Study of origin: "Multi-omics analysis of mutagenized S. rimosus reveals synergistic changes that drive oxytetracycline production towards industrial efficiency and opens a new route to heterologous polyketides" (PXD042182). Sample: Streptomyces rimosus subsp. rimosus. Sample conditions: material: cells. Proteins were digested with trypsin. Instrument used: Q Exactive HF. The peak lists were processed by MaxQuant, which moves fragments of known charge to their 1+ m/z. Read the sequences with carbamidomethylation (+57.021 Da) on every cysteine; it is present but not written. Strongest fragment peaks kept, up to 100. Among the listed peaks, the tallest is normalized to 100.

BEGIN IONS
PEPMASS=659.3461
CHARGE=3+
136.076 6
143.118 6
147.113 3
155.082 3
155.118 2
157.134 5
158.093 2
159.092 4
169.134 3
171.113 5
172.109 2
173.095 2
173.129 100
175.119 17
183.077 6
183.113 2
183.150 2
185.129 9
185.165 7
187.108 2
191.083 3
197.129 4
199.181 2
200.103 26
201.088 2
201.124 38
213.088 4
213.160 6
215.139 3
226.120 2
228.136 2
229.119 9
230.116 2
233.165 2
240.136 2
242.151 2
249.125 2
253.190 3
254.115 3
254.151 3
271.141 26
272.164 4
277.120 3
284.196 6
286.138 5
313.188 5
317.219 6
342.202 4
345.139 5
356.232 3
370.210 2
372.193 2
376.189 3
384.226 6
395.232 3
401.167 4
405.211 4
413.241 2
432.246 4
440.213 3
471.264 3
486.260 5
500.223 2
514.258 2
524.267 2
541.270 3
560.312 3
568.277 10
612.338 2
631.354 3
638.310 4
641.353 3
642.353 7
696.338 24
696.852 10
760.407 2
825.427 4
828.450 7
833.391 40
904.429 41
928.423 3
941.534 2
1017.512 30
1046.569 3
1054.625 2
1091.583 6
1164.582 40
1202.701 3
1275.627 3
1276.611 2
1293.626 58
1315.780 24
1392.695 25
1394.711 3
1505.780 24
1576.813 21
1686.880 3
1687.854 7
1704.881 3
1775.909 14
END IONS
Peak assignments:
y1	175.12
y3	405.21
y4	568.28
y5	696.34
y6	833.39
y7	904.43
y8	1017.51
y9	1164.58
y10	1293.63
y11	1392.70
y11++	696.85
y12	1505.78
y13	1576.81
y14	1704.88
y15	1775.91
b2	201.12
b3	272.16
b5	471.26
y1-NH3	158.09
y10-H2O	1275.63
y10-NH3	1276.61
y10-H2O++	638.31
y14-H2O	1686.88
y14-NH3	1687.85
b2-H2O	183.11
b3-H2O	254.15
a2	173.13
int. VA-CO	143.12
int. AL-CO	157.13
int. VA	171.11
int. AQ-CO	172.11
int. AL	185.13
int. LV-CO	185.17
int. AQ	200.10
int. LV	213.16
int. VE	229.12
int. EF-CO	249.13
int. AQA	271.14
int. EF	277.12
int. ALV	284.20
int. QAL	313.19
int. LVE	342.20
int. VAQA	370.21
int. VEF	376.19
int. AQAL	384.23
int. ALVE	413.24
imm. Y	136.08
Candidate sequences:
* TVAQALVEFLAHQYTER, confident, 99%
Mods: none
Elemental formula: C89H138N24O27
Error: +0.1 ppm
Intensity explained: 78%
Bonds covered: 14 of 16
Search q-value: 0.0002
Species: Streptomyces rimosus